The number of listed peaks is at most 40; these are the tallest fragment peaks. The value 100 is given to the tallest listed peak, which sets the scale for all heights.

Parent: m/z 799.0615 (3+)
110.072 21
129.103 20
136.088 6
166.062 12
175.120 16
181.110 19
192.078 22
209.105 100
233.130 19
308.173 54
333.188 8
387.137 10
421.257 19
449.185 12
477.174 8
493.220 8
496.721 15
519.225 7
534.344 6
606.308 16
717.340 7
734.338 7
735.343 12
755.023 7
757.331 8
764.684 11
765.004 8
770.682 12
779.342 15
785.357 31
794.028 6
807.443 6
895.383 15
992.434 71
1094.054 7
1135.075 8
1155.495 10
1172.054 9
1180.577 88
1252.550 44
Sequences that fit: {"AHVLIH[+57.0215]TGEKPYPC[+57.0215]EIC[+57.0215]GTR": 0.35, "AHVLIHTGE[+57.0215]KPYPC[+57.0215]EIC[+57.0215]GTR": 0.20, "AHVLIHTGEK[+57.0215]PYPC[+57.0215]EIC[+57.0215]GTR": 0.20}
Localization is not certain.
Marked peaks, taking the likeliest candidate: {"H immonium": 110.072, "y1": 175.120, "a2": 181.110, "b2": 209.105, "b3": 308.173, "y3": 333.188, "PC[+57.0215]E internal": 387.137, "b4": 421.257, "y4": 493.220, "y8²⁺": 496.721, "b5": 534.344, "y5": 606.308, "y6-H2O": 717.340, "y6": 735.343, "y7": 895.383, "y8": 992.434, "y18²⁺": 1094.054, "y9": 1155.495, "y10": 1252.550}

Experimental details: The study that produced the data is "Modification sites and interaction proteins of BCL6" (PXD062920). The sample was sourced from Homo sapiens. Recorded for this sample: material: BCL6 immunocomplex gel band; extract: BCL6 immunoprecipitation, in-gel trypsin digest; treatment: bait: BCL6. Digestion of the proteins employed trypsin. Spectra from Orbitrap Fusion Lumos, fragmentation method HCD.